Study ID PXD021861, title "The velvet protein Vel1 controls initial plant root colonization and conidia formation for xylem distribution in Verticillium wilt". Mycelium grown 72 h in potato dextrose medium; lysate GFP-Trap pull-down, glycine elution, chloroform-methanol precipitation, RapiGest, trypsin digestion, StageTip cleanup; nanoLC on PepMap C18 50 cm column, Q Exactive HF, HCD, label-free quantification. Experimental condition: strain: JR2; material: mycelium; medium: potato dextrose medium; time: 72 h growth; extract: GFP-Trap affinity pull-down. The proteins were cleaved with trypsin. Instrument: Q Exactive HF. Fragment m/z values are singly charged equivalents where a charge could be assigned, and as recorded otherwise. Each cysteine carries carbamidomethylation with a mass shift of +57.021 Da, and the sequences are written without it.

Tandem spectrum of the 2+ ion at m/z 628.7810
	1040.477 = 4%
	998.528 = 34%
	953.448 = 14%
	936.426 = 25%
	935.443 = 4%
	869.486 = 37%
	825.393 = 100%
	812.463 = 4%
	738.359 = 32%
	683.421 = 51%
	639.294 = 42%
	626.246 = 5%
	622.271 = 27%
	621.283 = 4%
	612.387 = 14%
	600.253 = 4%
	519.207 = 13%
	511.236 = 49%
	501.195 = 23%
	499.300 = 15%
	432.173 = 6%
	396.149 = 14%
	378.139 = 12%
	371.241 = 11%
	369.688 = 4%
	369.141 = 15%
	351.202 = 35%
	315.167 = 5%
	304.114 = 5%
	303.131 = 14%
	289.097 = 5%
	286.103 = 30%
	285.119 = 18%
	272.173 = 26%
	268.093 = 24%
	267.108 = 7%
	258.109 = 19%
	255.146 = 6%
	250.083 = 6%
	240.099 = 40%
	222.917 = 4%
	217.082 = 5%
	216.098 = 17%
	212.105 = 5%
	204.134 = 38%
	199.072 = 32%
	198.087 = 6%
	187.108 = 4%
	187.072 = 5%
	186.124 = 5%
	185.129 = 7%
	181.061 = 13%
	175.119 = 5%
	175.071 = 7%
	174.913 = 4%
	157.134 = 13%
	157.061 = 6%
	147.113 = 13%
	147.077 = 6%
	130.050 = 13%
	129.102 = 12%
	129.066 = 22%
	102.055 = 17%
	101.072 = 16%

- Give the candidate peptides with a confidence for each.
  (ac)-SSSQSVQCFGK
Posterior probability: 99%
Alternative assignments: n/a

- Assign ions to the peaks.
  825.393 → y7
511.236 → y4
639.294 → y5
204.134 → y2
351.202 → y3
738.359 → y6
199.072 → b2-H2O
286.103 → b3-H2O
622.271 → y5-NH3
936.426 → y8-NH3
501.195 → b5-H2O
285.119 → int. SSQ-H2O
102.055 → a1
216.098 → int. SQ
101.072 → Q immonium
953.448 → y8
303.131 → int. SSQ
519.207 → b5
130.050 → b1
147.113 → y1
129.102 → y1-H2O
175.071 → int. SS
432.173 → b4
157.061 → int. SS-H2O
147.077 → int. SS-CO
198.087 → int. SQ-H2O
186.124 → y2-H2O
289.097 → int. QC
217.082 → b2
304.114 → b3
315.167 → int. QSV
187.108 → y2-NH3
935.443 → y8-H2O
369.688 → y6++
1040.477 → y9